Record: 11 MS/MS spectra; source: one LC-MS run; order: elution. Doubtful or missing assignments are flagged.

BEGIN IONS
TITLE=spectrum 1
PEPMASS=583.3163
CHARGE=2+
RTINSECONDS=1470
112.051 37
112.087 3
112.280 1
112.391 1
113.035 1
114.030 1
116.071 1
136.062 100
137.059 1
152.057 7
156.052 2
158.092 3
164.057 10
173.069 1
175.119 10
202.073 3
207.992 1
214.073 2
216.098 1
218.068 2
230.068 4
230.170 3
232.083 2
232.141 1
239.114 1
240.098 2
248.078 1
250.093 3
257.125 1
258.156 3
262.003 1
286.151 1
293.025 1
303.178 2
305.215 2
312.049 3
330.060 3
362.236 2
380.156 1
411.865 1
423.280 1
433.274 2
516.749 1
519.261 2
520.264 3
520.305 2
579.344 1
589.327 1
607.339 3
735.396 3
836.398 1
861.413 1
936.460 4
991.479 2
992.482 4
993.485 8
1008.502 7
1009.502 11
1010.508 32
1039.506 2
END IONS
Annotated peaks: [(112.087, "immonium R-NH3"), (158.092, "y1-NH3"), (175.119, "y1"), (286.151, "y2-NH3"), (303.178, "y2"), (305.215, "whole tag"), (362.236, "b1"), (433.274, "b2"), (520.305, "b3"), (579.344, "a4"), (589.327, "b4-H2O"), (607.339, "b4"), (735.396, "b5")]
Candidate: (tmtpro)-GASSQQQR
Confidence in the match: fairly high
Mods: a TMTpro tag on the N-terminus; Measured neutral mass: 1164.618 Da

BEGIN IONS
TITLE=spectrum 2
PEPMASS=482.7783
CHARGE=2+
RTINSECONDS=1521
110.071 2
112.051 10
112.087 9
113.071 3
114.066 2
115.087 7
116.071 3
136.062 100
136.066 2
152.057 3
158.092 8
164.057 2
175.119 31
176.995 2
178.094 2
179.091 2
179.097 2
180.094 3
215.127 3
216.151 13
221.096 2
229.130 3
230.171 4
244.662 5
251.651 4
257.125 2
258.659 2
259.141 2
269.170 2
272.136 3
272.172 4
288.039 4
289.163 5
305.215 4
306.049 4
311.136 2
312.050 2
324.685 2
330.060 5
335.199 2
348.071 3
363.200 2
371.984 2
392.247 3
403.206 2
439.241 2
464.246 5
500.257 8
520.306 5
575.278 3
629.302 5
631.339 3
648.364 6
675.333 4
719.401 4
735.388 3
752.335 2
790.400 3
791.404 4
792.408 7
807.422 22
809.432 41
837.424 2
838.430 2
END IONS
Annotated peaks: [(112.087, "immonium R-NH3"), (158.092, "y1-NH3"), (175.119, "y1"), (229.130, "y2-NH3"), (305.215, "whole tag"), (392.247, "b1"), (631.339, "b4-NH3"), (648.364, "b4"), (719.401, "b5")]
Candidate: (tmtpro)-SGQAAAR
Confidence in the match: low
Measured neutral mass: 963.542 Da

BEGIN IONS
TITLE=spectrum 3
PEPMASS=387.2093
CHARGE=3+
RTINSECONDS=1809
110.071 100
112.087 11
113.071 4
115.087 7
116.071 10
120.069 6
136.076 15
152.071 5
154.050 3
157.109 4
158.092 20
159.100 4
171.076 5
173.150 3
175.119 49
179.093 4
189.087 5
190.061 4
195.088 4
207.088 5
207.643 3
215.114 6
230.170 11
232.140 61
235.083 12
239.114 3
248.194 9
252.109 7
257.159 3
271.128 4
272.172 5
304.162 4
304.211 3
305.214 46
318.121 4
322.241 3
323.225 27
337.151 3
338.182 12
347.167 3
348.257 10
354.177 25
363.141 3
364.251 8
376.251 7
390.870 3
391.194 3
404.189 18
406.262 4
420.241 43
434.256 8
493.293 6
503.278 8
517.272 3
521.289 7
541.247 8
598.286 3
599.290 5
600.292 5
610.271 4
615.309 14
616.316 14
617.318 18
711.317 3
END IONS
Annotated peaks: none made
Candidate: unassigned
Measured neutral mass: 1158.606 Da

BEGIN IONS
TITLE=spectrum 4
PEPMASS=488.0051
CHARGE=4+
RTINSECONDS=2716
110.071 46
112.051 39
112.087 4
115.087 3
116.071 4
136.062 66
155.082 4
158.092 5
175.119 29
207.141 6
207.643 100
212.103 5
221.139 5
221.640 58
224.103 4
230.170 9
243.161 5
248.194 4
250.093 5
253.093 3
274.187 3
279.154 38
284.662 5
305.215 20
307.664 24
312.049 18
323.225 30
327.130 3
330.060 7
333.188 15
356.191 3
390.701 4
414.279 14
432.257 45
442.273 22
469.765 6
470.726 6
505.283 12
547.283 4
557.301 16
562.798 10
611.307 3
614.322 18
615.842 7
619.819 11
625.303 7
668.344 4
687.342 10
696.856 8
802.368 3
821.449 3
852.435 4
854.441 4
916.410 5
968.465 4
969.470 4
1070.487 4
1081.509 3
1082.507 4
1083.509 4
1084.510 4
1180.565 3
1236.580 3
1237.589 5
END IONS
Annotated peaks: none made
Candidate: no reliable match
Measured neutral mass: 1947.991 Da

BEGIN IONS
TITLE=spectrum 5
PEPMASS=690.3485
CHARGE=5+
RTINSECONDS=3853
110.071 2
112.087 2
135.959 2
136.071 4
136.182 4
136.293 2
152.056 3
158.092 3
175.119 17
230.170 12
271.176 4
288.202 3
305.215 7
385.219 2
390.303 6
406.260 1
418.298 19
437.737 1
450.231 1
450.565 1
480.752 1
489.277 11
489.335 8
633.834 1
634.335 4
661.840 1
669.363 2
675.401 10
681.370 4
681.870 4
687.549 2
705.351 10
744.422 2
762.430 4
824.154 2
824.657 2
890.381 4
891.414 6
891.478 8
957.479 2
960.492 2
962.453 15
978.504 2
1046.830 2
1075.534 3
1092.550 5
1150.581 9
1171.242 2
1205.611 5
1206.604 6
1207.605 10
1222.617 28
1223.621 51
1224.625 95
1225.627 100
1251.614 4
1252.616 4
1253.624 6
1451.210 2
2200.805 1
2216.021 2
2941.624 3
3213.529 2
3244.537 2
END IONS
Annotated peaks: none made
Candidate: unassigned
Measured neutral mass: 3446.706 Da
Some peaks fit a peptide that may have been co-isolated: (tmtpro)-LAGESESNLR (2+, m/z 690.37): y1 175.119, y2 288.202, y4 489.277, b2 489.335, b4 675.401, y6 705.351, b5 762.430, y8 891.414, b6 891.478, y9 962.453, b7 978.504, b8 1092.550

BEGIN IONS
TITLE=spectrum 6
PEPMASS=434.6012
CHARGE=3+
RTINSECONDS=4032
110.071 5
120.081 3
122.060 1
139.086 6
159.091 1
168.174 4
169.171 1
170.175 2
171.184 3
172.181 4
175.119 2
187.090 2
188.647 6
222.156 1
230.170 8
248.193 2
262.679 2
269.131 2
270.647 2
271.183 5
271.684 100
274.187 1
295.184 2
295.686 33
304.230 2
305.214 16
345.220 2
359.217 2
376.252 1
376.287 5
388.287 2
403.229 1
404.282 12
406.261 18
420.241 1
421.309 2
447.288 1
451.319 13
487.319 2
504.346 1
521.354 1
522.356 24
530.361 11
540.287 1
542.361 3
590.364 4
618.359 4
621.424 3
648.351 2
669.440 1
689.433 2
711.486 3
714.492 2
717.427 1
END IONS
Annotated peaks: none made
Candidate: no reliable match
Measured neutral mass: 1300.782 Da

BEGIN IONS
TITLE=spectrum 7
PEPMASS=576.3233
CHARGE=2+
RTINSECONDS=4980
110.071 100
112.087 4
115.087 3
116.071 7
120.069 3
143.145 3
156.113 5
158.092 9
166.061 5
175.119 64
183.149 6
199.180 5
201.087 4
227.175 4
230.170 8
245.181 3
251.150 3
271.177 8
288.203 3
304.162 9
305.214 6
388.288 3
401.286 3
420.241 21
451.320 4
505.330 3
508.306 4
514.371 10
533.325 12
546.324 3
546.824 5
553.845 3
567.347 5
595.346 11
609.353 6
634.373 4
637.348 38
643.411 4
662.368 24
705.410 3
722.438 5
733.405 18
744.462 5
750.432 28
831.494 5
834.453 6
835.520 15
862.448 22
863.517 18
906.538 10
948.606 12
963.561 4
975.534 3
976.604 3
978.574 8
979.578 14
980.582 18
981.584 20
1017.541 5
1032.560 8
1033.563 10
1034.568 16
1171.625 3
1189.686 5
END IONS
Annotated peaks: none made
Candidate: none found
Measured neutral mass: 1150.632 Da

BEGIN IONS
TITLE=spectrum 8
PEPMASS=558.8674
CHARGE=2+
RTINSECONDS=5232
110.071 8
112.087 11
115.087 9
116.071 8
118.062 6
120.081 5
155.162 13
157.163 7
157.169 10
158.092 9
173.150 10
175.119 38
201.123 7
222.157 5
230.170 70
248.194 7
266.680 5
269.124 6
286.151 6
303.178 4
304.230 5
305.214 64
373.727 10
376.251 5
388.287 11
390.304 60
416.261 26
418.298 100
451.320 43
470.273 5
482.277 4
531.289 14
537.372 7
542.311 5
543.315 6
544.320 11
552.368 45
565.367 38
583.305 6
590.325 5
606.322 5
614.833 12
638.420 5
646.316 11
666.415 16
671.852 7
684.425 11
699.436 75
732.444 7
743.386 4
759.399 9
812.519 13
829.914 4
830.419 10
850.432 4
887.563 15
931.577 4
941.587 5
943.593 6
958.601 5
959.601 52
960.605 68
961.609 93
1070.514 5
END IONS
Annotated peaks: none made
Candidate: no confident match
Measured neutral mass: 1115.720 Da

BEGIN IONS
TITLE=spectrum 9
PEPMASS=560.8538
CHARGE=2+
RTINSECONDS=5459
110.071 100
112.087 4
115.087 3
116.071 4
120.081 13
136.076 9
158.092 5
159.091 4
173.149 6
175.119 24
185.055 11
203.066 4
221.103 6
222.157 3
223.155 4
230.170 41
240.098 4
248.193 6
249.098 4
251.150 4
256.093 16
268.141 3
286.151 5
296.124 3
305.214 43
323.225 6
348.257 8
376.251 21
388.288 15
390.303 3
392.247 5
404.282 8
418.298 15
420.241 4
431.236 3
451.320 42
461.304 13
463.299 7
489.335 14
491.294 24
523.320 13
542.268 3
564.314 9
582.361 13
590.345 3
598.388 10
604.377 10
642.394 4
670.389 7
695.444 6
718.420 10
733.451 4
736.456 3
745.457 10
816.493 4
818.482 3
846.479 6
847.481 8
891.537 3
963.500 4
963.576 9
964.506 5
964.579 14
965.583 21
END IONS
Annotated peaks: none made
Candidate: no confident match
Measured neutral mass: 1119.693 Da

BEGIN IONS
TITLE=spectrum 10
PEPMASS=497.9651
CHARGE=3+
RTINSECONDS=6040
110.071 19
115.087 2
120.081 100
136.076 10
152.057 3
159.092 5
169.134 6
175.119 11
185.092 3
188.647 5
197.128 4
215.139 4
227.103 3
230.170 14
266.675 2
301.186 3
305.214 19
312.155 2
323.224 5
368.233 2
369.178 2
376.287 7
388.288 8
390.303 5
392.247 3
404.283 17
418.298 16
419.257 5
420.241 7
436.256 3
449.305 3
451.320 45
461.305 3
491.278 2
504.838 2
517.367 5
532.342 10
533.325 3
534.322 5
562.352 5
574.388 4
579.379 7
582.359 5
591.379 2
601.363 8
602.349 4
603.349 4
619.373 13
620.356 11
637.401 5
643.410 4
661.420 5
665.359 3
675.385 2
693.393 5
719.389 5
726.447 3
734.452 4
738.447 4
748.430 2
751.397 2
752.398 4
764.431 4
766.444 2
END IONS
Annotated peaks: [(120.081, "immonium F"), (305.214, "whole tag"), (376.287, "a1"), (404.283, "b1"), (451.320, "y1"), (532.342, "b2"), (562.352, "y2-NH3"), (579.379, "y2"), (591.379, "a3"), (601.363, "b3-H2O"), (602.349, "b3-NH3"), (619.373, "b3"), (726.447, "y3"), (738.447, "a4"), (748.430, "b4-H2O"), (766.444, "b4")]
Candidate: (tmtpro)-VQSFFQK(tmtpro)
Confidence in the match: fairly high
Mods: a TMTpro tag on the N-terminus and a TMTpro tag on K7; Measured neutral mass: 1490.873 Da

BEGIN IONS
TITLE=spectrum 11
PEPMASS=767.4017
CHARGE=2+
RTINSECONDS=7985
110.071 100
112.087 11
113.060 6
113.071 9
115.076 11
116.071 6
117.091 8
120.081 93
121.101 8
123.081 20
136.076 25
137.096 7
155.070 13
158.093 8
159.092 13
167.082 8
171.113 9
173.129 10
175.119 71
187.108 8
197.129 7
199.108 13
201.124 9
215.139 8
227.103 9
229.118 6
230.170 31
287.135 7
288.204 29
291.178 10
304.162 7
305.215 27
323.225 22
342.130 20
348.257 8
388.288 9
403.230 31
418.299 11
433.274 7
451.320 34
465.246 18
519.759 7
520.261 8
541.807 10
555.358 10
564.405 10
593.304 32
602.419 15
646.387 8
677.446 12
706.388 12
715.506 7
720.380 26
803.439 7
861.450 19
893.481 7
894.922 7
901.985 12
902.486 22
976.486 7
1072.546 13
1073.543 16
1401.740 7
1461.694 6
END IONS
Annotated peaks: none made
Candidate: unassigned
Measured neutral mass: 1532.789 Da

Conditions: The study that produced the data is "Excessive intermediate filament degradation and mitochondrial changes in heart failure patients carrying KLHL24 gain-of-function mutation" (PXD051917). Biological source: Homo sapiens. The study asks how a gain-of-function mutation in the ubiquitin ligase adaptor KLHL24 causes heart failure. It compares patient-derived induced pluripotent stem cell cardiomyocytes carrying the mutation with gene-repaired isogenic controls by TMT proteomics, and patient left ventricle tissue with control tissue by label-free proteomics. The protease here was trypsin. Recorded with HCD fragmentation (instrument: Orbitrap Exploris 480).